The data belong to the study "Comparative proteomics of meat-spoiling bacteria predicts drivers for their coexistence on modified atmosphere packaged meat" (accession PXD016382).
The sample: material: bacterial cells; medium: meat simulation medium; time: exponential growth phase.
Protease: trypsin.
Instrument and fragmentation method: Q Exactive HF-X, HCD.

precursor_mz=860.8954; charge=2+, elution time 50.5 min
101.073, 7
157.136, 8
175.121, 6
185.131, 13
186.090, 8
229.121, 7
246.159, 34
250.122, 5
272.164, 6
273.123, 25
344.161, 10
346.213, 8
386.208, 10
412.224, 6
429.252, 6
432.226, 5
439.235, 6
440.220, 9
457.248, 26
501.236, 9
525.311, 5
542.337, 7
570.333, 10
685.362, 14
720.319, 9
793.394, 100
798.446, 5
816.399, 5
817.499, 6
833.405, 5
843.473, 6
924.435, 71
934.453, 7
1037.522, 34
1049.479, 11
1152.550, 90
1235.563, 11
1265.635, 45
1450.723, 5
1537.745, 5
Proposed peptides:
1. LDAGEWDTIENGMNR | 0.90
Chemical formula: C71H109N21O27S; Mass error: +13.9 ppm; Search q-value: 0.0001; Measured neutral mass: 1719.776 Da
Peak annotations:
101.073, 7 [unassigned]
157.136, 8 [unassigned]
175.121, 6 [y1]
185.131, 13 [unassigned]
186.090, 8 [unassigned]
229.121, 7 [b2]
246.159, 34 [unassigned]
250.122, 5 [unassigned]
272.164, 6 [a3]
273.123, 25 [unassigned]
344.161, 10 [unassigned]
346.213, 8 [unassigned]
386.208, 10 [unassigned]
412.224, 6 [unassigned]
429.252, 6 [unassigned]
432.226, 5 [unassigned]
439.235, 6 [unassigned]
440.220, 9 [unassigned]
457.248, 26 [unassigned]
501.236, 9 [unassigned]
525.311, 5 [unassigned]
542.337, 7 [unassigned]
570.333, 10 [unassigned]
685.362, 14 [unassigned]
720.319, 9 [y6]
793.394, 100 [unassigned]
798.446, 5 [unassigned]
816.399, 5 [unassigned]
817.499, 6 [unassigned]
833.405, 5 [y7]
843.473, 6 [unassigned]
924.435, 71 [unassigned]
934.453, 7 [y8]
1037.522, 34 [unassigned]
1049.479, 11 [y9]
1152.550, 90 [unassigned]
1235.563, 11 [y10]
1265.635, 45 [unassigned]
1450.723, 5 [unassigned]
1537.745, 5 [unassigned]
Probably mixed in: LASGQIDIMPTYADAR [z=2] - b2 185.131, y2 246.159, y4 432.226, b5 457.248, b6 570.333, b7 685.362, y7 793.394, b8 798.446, y8 924.435, y9 1037.522, y10 1152.550, y11 1265.635, y13 1450.723, y14 1537.745